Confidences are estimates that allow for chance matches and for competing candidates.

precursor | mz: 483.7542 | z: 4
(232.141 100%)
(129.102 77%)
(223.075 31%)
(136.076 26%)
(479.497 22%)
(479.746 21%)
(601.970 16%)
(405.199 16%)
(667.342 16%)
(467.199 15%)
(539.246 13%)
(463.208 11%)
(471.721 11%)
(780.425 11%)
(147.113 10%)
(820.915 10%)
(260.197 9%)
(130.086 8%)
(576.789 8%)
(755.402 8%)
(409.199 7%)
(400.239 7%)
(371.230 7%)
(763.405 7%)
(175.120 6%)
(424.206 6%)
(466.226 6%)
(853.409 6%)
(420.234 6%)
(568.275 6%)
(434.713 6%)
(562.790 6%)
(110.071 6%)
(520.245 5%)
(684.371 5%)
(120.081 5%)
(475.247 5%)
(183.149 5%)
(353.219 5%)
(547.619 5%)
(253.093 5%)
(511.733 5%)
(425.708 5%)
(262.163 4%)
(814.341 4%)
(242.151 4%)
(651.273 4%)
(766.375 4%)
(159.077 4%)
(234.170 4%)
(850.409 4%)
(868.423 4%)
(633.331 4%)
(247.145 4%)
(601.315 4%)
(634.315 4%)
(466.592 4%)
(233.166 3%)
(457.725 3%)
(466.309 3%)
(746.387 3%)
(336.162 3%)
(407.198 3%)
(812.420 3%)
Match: KYDESRYPILKDNYK, very strong
Formula: C88H134N22O27; Calculated mass: 1930.9789 Da; Error: +4.6 ppm; Bond coverage: 9 of 14; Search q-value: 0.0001; Protein's organism: Methanococcus maripaludis
Peak labels: 129.102 [y1-18] | 130.086 [y1-17] | 136.076 [immonium Y] | 147.113 [y1] | 463.208 [b7-17^2] | 471.721 [b7^2] | 479.497 [p-17^4] | 479.746 [p-17^4 M+1] | 511.733 [b8-17^2] | 520.245 [b8^2] | 539.246 [y4] | 547.619 [y13^3] | 568.275 [b9-17^2] | 576.789 [b9^2] | 601.970 [y14^3] | 633.331 [b10^2] | 667.342 [y5] | 763.405 [y12^2] | 780.425 [y6] | 820.915 [y13^2]

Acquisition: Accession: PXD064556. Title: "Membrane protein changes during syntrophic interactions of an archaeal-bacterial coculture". The study's record names Nitratidesulfovibrio vulgaris str. Hildenborough and Methanococcus maripaludis S2. Sample details: treatment: monoculture; material: whole cells; medium: CCMA medium, anaerobic, 37 °C; time: stationary phase. Peptides were generated by digestion with trypsin. Which instrument and fragmentation? Orbitrap Exploris 480 and HCD.